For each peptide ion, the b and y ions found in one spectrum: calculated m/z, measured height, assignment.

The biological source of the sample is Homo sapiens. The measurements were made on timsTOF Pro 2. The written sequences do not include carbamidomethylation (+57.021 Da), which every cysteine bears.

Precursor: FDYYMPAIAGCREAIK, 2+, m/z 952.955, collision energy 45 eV
260.20 <33> "y(2)"
263.10 <34> "b(2)"
331.23 <22> "y(3)"
426.17 <80> "b(3)"
460.28 <19> "y(4)"
589.23 <62> "b(4)"
616.38 <19> "y(5)"
720.27 <58> "b(5)"
776.41 <12> "y(6)"
817.32 <15> "b(6)"
833.43 <18> "y(7)"
888.36 <16> "b(7)"
904.47 <47> "y(8)"
1001.44 <15> "b(8)"
1017.55 <16> "y(9)"
1072.48 <2> "b(9)"
1088.59 <13> "y(10)"
1129.50 <5> "b(10)"
1185.64 <100> "y(11)"
1316.68 <14> "y(12)"
1445.63 <8> "b(12)"
1479.74 <14> "y(13)"
1574.68 <15> "b(13)"
1642.81 <5> "y(14)"
1645.71 <11> "b(14)"

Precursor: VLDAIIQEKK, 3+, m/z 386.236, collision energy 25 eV
379.74 <100> "y(6)++"
399.22 <84> "b(4)"
404.25 <61> "y(3)"
472.77 <68> "y(8)++"
512.31 <52> "b(5)"
532.31 <72> "y(4)"
645.39 <42> "y(5)"
758.48 <19> "y(6)"
829.51 <45> "y(7)"
944.54 <27> "y(8)"

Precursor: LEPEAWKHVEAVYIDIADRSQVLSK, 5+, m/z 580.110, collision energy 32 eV
243.13 <59> "b(2)"
340.19 <17> "b(3)"
409.25 <57> "y(7)++"
466.76 <60> "y(8)++"
558.82 <91> "y(10)++"
616.34 <100> "y(11)++"
645.83 <37> "b(11)++"
661.39 <33> "y(6)"
672.88 <88> "y(12)++"
695.36 <46> "b(12)++"
726.35 <52> "b(6)"
754.41 <25> "y(13)++"
803.94 <63> "y(14)++"
839.46 <49> "y(15)++"
932.52 <12> "y(8)"
1003.55 <60> "y(9)"
1022.05 <41> "y(18)++"
1116.64 <33> "y(10)"
1231.66 <55> "y(11)"

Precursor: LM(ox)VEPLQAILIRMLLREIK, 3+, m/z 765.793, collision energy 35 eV
261.13 <46> "b(2)"
360.20 <42> "b(3)"
489.24 <53> "b(4)"
642.91 <57> "y(10)++"
734.97 <60> "y(12)++"
799.00 <42> "y(13)++"
904.07 <100> "y(15)++"
968.59 <75> "y(16)++"
1018.13 <72> "y(17)++"
1075.13 <29> "b(18)++"
1091.64 <51> "y(18)++"

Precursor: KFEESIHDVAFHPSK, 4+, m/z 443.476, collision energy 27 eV
234.14 <50> "y(2)"
331.20 <61> "y(3)"
405.21 <63> "b(3)"
436.22 <100> "b(7)++"
468.26 <90> "y(4)"
493.73 <49> "b(8)++"
534.26 <46> "b(4)"
543.27 <59> "b(9)++"
578.79 <71> "b(10)++"
615.32 <55> "y(5)"
619.32 <48> "y(11)++"
686.36 <44> "y(6)"
734.37 <59> "b(6)"
769.38 <39> "b(13)++"
900.46 <18> "y(8)"

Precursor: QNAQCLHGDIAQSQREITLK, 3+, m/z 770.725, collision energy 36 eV
243.11 <38> "b(2)"
442.20 <29> "b(4)"
602.24 <34> "b(5)"
603.37 <26> "y(5)"
643.88 <58> "y(11)++"
729.90 <37> "y(13)++"
798.43 <100> "y(14)++"
852.38 <27> "b(7)"
854.40 <49> "b(15)++"
854.97 <23> "y(15)++"
887.53 <12> "y(7)"
934.99 <38> "y(16)++"
999.02 <31> "y(17)++"
1034.53 <44> "y(18)++"
1082.53 <17> "b(19)++"

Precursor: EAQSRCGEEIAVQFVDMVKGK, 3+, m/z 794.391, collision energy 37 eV
332.23 <70> "y(3)"
395.17 <49> "b(7)++"
431.30 <49> "y(4)"
459.69 <100> "b(8)++"
524.21 <55> "b(9)++"
526.28 <53> "y(9)++"
575.82 <19> "y(10)++"
580.75 <86> "b(10)++"
611.34 <44> "y(11)++"
616.27 <54> "b(11)++"
665.81 <55> "b(12)++"
667.88 <60> "y(12)++"
677.37 <54> "y(6)"
729.84 <64> "b(13)++"
732.40 <36> "y(13)++"
776.43 <65> "y(7)"
789.33 <44> "b(7)"
803.37 <59> "b(14)++"
852.90 <52> "b(15)++"
910.42 <81> "b(16)++"
918.37 <44> "b(8)"
923.50 <94> "y(8)"
1025.47 <54> "b(18)++"
1047.42 <41> "b(9)"
1051.56 <92> "y(9)"
1091.04 <16> "y(19)++"
1150.63 <74> "y(10)"
1160.50 <48> "b(10)"
1221.67 <28> "y(11)"
1231.54 <48> "b(11)"
1330.61 <43> "b(12)"
1334.75 <27> "y(12)"
1458.66 <24> "b(13)"

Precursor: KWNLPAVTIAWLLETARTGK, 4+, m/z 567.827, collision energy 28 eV
315.18 <87> "b(2)"
532.32 <56> "y(5)"
542.31 <100> "b(4)"
587.83 <50> "y(10)++"
623.35 <69> "y(11)++"
633.37 <65> "y(6)"
679.89 <74> "y(12)++"
710.40 <65> "b(6)"
730.42 <70> "y(13)++"
762.41 <79> "y(7)"
779.95 <35> "y(14)++"
809.47 <54> "b(7)"
875.49 <55> "y(8)"
910.51 <88> "b(8)"
988.58 <80> "y(9)"
1023.60 <27> "b(9)"
1094.64 <40> "b(10)"
1174.66 <48> "y(10)"

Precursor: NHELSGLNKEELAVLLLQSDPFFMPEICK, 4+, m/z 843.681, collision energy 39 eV
275.14 <57> "y(4)++"
307.14 <57> "y(2)"
323.67 <41> "y(5)++"
381.15 <45> "b(3)"
420.23 <61> "y(3)"
494.24 <49> "b(4)"
549.27 <32> "y(4)"
581.27 <39> "b(5)"
584.78 <88> "y(9)++"
626.30 <24> "b(11)++"
638.29 <25> "b(6)"
642.29 <62> "y(10)++"
646.32 <96> "y(5)"
682.84 <69> "b(12)++"
718.36 <100> "b(13)++"
749.84 <31> "y(12)++"
751.37 <23> "b(7)"
767.90 <78> "b(14)++"
777.36 <57> "y(6)"
806.38 <29> "y(13)++"
824.44 <62> "b(15)++"
862.92 <57> "y(14)++"
865.42 <46> "b(8)"
880.98 <45> "b(16)++"
919.46 <39> "y(15)++"
924.43 <44> "y(7)"
937.52 <44> "b(17)++"
969.00 <30> "y(16)++"
993.51 <36> "b(9)"
1001.55 <42> "b(18)++"
1004.52 <13> "y(17)++"
1061.06 <6> "y(18)++"
1071.50 <22> "y(8)"
1102.58 <44> "b(20)++"
1122.55 <30> "b(10)"
1151.11 <44> "b(21)++"
1168.55 <61> "y(9)"
1224.64 <32> "b(22)++"
1251.60 <25> "b(11)"
1283.58 <33> "y(10)"
1363.70 <36> "b(24)++"
1364.68 <33> "b(12)"
1370.61 <31> "y(11)"
1435.72 <5> "b(13)"
1647.87 <5> "b(15)"

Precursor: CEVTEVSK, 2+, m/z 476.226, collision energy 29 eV
234.14 <90> "y(2)"
290.08 <73> "b(2)"
333.21 <57> "y(3)"
389.15 <61> "b(3)"
462.26 <76> "y(4)"
490.20 <100> "b(4)"
563.30 <37> "y(5)"
619.24 <93> "b(5)"
662.37 <57> "y(6)"
718.31 <49> "b(6)"
791.41 <43> "y(7)"

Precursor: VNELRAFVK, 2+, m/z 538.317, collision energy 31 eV
214.12 <22> "b(2)"
246.18 <13> "y(2)"
343.16 <20> "b(3)"
393.25 <9> "y(3)"
464.29 <17> "y(4)"
612.35 <9> "b(5)"
620.39 <23> "y(5)"
683.38 <19> "b(6)"
733.47 <40> "y(6)"
830.45 <100> "b(7)"
862.51 <64> "y(7)"
929.52 <74> "b(8)"
976.56 <55> "y(8)"

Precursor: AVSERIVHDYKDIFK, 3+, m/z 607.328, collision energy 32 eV
294.18 <52> "y(2)"
407.23 <61> "y(6)++"
407.27 <57> "y(3)"
464.74 <75> "y(7)++"
504.27 <47> "b(9)++"
522.29 <48> "y(4)"
533.27 <84> "y(8)++"
543.29 <44> "b(5)"
649.85 <57> "b(11)++"
650.39 <30> "y(5)"
656.37 <17> "b(6)"
707.36 <84> "b(12)++"
717.40 <49> "y(11)++"
755.44 <63> "b(7)"
763.90 <37> "b(13)++"
781.92 <83> "y(12)++"
813.45 <62> "y(6)"
825.44 <100> "y(13)++"
837.44 <54> "b(14)++"
892.50 <7> "b(8)"
928.48 <42> "y(7)"
1007.53 <37> "b(9)"
1065.54 <24> "y(8)"

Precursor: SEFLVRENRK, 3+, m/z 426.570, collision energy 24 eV
351.70 <7> "y(5)++"
401.24 <7> "y(6)++"
417.26 <5> "y(3)"
457.78 <22> "y(7)++"
531.31 <100> "y(8)++"
546.30 <7> "y(4)"
566.30 <7> "b(9)++"
595.84 <10> "y(9)++"